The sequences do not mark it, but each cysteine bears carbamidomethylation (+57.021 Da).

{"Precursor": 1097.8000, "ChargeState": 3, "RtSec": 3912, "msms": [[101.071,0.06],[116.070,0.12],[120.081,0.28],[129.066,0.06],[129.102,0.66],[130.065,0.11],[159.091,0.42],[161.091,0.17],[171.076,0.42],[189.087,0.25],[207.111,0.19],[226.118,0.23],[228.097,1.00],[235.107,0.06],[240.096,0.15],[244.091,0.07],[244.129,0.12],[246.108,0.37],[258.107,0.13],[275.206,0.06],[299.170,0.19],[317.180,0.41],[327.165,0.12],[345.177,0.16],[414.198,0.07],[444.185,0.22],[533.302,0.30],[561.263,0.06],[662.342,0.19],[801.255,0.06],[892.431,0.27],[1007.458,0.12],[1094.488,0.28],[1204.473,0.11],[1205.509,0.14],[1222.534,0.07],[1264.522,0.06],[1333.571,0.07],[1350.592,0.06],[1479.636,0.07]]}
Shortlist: {"STGVSFWTQDSDENEQEQQSDTEEGSNKK picked at isotope +1": "fairly high"}
Modifications: none | Formula: C133H200N38O60 | Calculated mass: 3289.3767 Da | Source protein: Protein phosphatase 1 regulatory subunit 12A (PPP1R12A, O14974) | Protein positions: 852-880 | Measured neutral mass: 3290.378 Da (M+1 peak) | Order not shown by the fragments: S1-T2, S5-Q16, T22-E23, G25-N27
Fragment annotation: [(228.10, "b(3)-18"), (129.10, "y(1)-18"), (171.08, "b(2)-18"), (159.09, "immonium W"), (317.18, "a(4)"), (246.11, "b(3)"), (533.30, "y(5)"), (1094.49, "y(10)"), (120.08, "immonium F"), (892.43, "y(8)"), (189.09, "b(2)"), (226.12, "int(GVS-18)"), (662.34, "y(6)"), (207.11, "int(SF-28)"), (161.09, "a(2)"), (345.18, "b(4)"), (240.10, "int(EQ-18)"), (1205.51, "y(11)-17"), (258.11, "int(EQ)"), (244.13, "int(GVS)"), (327.17, "b(4)-18"), (1007.46, "y(9)"), (1204.47, "y(21)-17(2+)"), (1479.64, "y(13)"), (1333.57, "y(12)-17"), (414.20, "b(5)-18"), (244.09, "int(QD)"), (1222.53, "y(11)"), (1350.59, "y(12)"), (101.07, "immonium Q"), (235.11, "int(SF)"), (275.21, "y(2)"), (561.26, "b(6)-18")]

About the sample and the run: The sample originates from Homo sapiens. The protease used was trypsin. Ions fragmented via HCD.